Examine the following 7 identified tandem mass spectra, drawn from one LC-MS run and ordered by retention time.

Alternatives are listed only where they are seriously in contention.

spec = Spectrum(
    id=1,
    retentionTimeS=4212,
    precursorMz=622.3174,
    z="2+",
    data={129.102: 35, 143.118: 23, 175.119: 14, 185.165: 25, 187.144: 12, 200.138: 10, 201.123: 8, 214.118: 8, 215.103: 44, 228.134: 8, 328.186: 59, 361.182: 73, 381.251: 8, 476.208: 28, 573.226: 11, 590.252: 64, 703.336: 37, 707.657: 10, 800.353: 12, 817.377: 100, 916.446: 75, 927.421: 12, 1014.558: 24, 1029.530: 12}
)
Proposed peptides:
1) VDIVNINN[+0.9840]GER [99%]
Ion assignments:
* 175.119 = y1 +R
* 361.182 = y3 +GE
* 476.208 = y4 +N[+0.9840]
* 590.252 = y5 +N
* 703.336 = y6 +I
* 817.377 = y7 +N
* 916.446 = y8 +V
* 1029.530 = y9 +I
* 215.103 = b2 +VD
* 328.186 = b3 +I
* 573.226 = y5-NH3
* 800.353 = y7-NH3
* 200.138 = int(NI-CO)
* 214.118 = int(VN)
* 228.134 = int(NI)

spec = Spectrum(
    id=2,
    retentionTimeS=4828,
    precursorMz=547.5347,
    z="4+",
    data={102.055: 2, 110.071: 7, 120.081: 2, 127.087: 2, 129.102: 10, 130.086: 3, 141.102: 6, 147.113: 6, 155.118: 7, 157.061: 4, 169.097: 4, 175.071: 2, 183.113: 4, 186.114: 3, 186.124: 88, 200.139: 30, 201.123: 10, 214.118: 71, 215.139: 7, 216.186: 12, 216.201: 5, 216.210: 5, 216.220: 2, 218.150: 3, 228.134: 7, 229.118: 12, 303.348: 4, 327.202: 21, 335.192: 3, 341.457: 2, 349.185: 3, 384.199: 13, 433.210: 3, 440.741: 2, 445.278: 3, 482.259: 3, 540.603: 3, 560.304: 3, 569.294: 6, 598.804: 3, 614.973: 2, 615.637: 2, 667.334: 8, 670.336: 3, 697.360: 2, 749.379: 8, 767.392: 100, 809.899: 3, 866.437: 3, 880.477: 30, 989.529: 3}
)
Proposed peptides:
1) NLVEIN[+0.9840]GIHGNTINHDVQAK [90%]
Ion assignments:
* 147.113 = y1 +K
* 218.150 = y2 +A
* 445.278 = y4 +VQ
* 560.304 = y5 +D
* 697.360 = y6 +H
* 349.185 = y6++
* 598.804 = y11++
* 667.334 = y12++ +H
* 809.899 = y15++ +N[+0.9840]GI
* 866.437 = y16++ +I
* 228.134 = b2 +NL
* 327.202 = b3 +V
* 129.102 = y1-H2O
* 130.086 = y1-NH3
* 201.123 = y2-NH3
* 200.139 = a2
* 102.055 = imm. E
* 110.071 = imm. H

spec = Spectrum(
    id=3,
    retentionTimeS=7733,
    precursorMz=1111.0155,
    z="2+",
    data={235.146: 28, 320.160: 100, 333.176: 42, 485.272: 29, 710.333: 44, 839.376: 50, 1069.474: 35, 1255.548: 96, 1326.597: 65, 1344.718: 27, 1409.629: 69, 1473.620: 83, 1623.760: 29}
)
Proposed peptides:
1) VYGLTNVM[+15.9949]AGEMVEFETGEK as its M+1 isotope [90%]
Ion assignments:
* 333.176 = y3 +GEK
* 710.333 = y6 +FET
* 839.376 = y7 +E
* 1255.548 = y11
* 1473.620 = y13 +M[+15.9949]A
* 320.160 = b3 +VYG
* 1409.629 = y13-CH4SO
* 235.146 = a2

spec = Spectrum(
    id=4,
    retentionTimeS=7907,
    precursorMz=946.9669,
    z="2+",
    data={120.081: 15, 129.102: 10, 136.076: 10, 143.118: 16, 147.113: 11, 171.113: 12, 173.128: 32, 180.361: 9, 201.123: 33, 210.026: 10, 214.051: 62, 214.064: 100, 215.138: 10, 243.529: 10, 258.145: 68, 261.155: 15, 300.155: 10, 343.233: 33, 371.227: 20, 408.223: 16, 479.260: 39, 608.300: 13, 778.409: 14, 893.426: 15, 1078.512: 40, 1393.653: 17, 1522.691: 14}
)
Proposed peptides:
1) SLGIESDLANN[+0.9840]GLEAFNK [98%]
Ion assignments:
* 147.113 = y1 +K
* 261.155 = y2 +N
* 408.223 = y3 +F
* 479.260 = y4 +A
* 608.300 = y5 +E
* 778.409 = y7 +GL
* 893.426 = y8 +N[+0.9840]
* 1078.512 = y10 +AN
* 1393.653 = y13 +SDL
* 1522.691 = y14 +E
* 201.123 = b2 +SL
* 258.145 = b3 +G
* 371.227 = b4 +I
* 129.102 = y1-H2O
* 173.128 = a2
* 343.233 = a4
* 143.118 = int(LG-CO)
* 171.113 = int(LG)
* 300.155 = int(GIE)
* 120.081 = imm. F

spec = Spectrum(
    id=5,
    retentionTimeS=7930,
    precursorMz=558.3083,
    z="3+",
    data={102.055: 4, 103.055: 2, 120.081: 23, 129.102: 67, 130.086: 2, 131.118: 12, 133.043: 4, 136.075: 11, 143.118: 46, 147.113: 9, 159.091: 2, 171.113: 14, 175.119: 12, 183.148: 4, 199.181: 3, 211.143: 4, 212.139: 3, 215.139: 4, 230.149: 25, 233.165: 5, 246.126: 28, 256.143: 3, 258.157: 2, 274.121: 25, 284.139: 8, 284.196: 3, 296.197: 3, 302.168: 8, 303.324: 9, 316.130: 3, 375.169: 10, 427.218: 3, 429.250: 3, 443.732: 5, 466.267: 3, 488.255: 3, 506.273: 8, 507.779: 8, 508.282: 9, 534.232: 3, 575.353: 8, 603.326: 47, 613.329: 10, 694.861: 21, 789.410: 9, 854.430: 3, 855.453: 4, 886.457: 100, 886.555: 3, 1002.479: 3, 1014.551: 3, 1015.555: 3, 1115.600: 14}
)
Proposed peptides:
1) GLLC[+57.0215]ITKPWPSMIR as its M+1 isotope [99%]
Ion assignments:
* 175.119 = y1 +R
* 506.273 = y4 +SMI
* 603.326 = y5 +P
* 302.168 = y5++
* 789.410 = y6 +W
* 886.457 = y7 +P
* 443.732 = y7++
* 1014.551 = y8 +K
* 507.779 = y8++
* 1115.600 = y9 +T
* 694.861 = y11++ +C[+57.0215]I
* 171.113 = b2 +GL
* 284.196 = b3 +L
* 143.118 = a2
* 212.139 = int(TK-H2O)
* 215.139 = int(IT)
* 230.149 = int(TK)
* 246.126 = int(LC[+57.0215]-CO)
* 256.143 = int(PW-CO)
* 274.121 = int(LC[+57.0215])
* 284.139 = int(PW)
* 316.130 = int(PSM)
* 375.169 = int(C[+57.0215]IT)
* 488.255 = int(LC[+57.0215]IT)
* 133.043 = imm. C(cam)
* 159.091 = imm. W
* 508.282 = y8++ isotope
* 1015.555 = y8 isotope

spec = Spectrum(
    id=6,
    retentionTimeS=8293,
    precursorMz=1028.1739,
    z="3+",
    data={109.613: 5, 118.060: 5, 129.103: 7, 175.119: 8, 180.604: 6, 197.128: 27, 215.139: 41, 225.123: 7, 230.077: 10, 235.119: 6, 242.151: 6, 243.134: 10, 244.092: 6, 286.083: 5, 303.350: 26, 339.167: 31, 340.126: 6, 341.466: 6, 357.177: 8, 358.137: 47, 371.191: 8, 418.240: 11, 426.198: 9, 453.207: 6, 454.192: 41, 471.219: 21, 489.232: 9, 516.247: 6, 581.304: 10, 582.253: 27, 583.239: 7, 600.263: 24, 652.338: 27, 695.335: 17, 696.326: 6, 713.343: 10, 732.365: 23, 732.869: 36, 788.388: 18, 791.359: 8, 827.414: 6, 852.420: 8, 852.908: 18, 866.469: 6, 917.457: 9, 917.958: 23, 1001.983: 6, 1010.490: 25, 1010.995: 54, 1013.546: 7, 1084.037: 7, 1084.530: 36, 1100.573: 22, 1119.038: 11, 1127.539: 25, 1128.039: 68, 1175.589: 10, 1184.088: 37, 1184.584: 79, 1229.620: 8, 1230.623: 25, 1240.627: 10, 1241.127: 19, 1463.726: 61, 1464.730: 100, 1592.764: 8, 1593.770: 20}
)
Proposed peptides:
1) EINEQVLSFGEIQEPHESFTIAYGSVR as its M+3 isotope [99%]
Ion assignments:
* 175.119 = y1 +R
* 418.240 = y4 +GSV
* 581.304 = y5 +Y
* 652.338 = y6 +A
* 866.469 = y8 +TI
* 1013.546 = y9 +F
* 1100.573 = y10 +S
* 1229.620 = y11 +E
* 1463.726 = y13 +PH
* 732.365 = y13++
* 1592.764 = y14 +E
* 917.457 = y16++ +IQ
* 1010.490 = y18++ +GE
* 1084.037 = y19++ +F
* 1127.539 = y20++ +S
* 1184.088 = y21++ +L
* 243.134 = b2 +EI
* 357.177 = b3 +N
* 713.343 = b6 +EQV
* 1001.983 = y18-NH3++
* 1119.038 = y20-NH3++
* 225.123 = b2-H2O
* 339.167 = b3-H2O
* 695.335 = b6-H2O
* 696.326 = b6-NH3
* 215.139 = a2
* 371.191 = int(EIQ)
* 471.219 = int(NEQV)
* 732.869 = y13++ isotope
* 917.958 = y16++ isotope
* 1010.995 = y18++ isotope
* 1084.530 = y19++ isotope
* 1128.039 = y20++ isotope
* 1184.584 = y21++ isotope
* 1230.623 = y11 isotope
* 1464.730 = y13 isotope
* 1593.770 = y14 isotope

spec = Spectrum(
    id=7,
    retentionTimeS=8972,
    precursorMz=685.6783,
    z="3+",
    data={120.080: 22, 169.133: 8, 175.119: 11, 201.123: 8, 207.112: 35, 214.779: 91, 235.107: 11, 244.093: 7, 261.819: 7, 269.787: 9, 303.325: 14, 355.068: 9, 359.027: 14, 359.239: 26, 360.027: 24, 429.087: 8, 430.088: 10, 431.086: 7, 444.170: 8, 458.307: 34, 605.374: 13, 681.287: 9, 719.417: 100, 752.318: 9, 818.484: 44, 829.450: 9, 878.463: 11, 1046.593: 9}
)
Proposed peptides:
1) SFAEM[+15.9949]VAEQN[+0.9840]LVNFVALR [85%]
Ion assignments:
* 175.119 = y1 +R
* 359.239 = y3 +AL
* 458.307 = y4 +V
* 605.374 = y5 +F
* 719.417 = y6 +N
* 818.484 = y7 +V
* 1046.593 = y9 +N[+0.9840]L
* 235.107 = b2 +SF
* 681.287 = b6
* 752.318 = b7 +A
* 207.112 = a2
* 244.093 = int(QN[+0.9840])
* 444.170 = int(AEQN[+0.9840])
* 120.080 = imm. F

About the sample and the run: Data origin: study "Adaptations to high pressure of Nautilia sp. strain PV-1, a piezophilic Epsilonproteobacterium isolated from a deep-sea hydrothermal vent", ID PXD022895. Biological source: Nautilia sp. PV-1. Sample details: strain: PV-1; material: cells; genome: NZ_CP026530. Proteolytic enzyme: trypsin. Spectra were acquired on Q Exactive HF.